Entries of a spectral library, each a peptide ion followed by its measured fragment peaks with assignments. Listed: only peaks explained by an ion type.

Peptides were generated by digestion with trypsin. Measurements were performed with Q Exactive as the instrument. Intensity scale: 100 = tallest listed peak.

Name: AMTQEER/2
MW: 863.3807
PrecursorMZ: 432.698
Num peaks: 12
158.092 23 y1-NH3
175.091 58 a2
175.119 69 y1
203.084 15 b2
272.132 10 y4-H2O(2+)
304.161 32 y2
388.170 6 y6-H2O(2+)
415.196 8 y3-H2O
544.233 15 y4-NH3
561.266 26 y4
644.297 8 y5-H2O
662.310 100 y5
Assignment confidence: 0.90

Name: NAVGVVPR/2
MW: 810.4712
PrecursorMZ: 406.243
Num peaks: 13
158.092 73 a2
169.060 5 b2-NH3
175.119 71 y1
186.087 39 b2
228.134 8 internal-AVG
255.145 36 y2-NH3
268.129 9 b3-NH3
272.171 18 y2
285.154 12 b3
371.239 11 y3
470.310 9 y4
527.330 100 y5
626.396 53 y6
Assignment confidence: 0.99

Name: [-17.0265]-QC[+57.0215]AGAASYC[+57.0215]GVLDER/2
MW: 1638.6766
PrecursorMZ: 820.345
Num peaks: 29
158.095 3 y1-NH3
175.119 21 y1
200.102 5 internal-AGA
244.076 4 a2
272.070 20 b2
286.150 4 y2-H2O
287.134 4 y2-NH3
304.161 72 y2
317.127 3 internal-C[+57.0215]GV
343.106 50 b3
400.128 100 b4
419.189 13 y3
443.169 10 a5
471.165 50 b5
532.271 17 y4
542.201 11 b6
611.219 5 b7-H2O
629.236 3 b7
631.335 3 y5
688.362 21 y6
831.361 3 y7-NH3
848.391 30 y7
1011.456 25 y8
1081.469 3 y9-NH3
1098.486 54 y9
1151.508 4 y10-H2O
1169.524 40 y10
1240.552 4 y11
1297.593 5 y12
Assignment confidence: 0.99

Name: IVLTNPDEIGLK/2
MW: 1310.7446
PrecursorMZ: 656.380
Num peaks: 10
185.165 100 a2
213.160 80 b2
317.218 16 y3
326.244 11 b3
342.128 20 internal-PDE
430.302 14 y4
559.344 11 y5
771.426 52 y7
885.471 20 y8
1099.606 28 y10
Assignment confidence: 0.99

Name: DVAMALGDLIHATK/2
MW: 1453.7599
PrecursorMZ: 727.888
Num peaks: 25
175.090 18 internal-AM-CO
187.108 84 a2
203.085 26 internal-AM
209.104 18 internal-HA
215.103 95 b2
242.150 56 internal-ALG
248.160 20 y2
251.150 5 internal-IH
274.121 16 internal-AMA
286.139 100 b3
302.151 6 internal-VAM
319.197 12 y3
357.175 11 internal-ALGD
417.179 15 b4
438.245 13 y4-H2O
456.256 45 y4
488.218 14 b5
569.339 9 y5
682.429 10 y6
797.448 7 y7
854.475 51 y8
967.558 32 y9
1038.594 37 y10
1169.636 12 y11
1240.659 9 y12
Assignment confidence: 0.99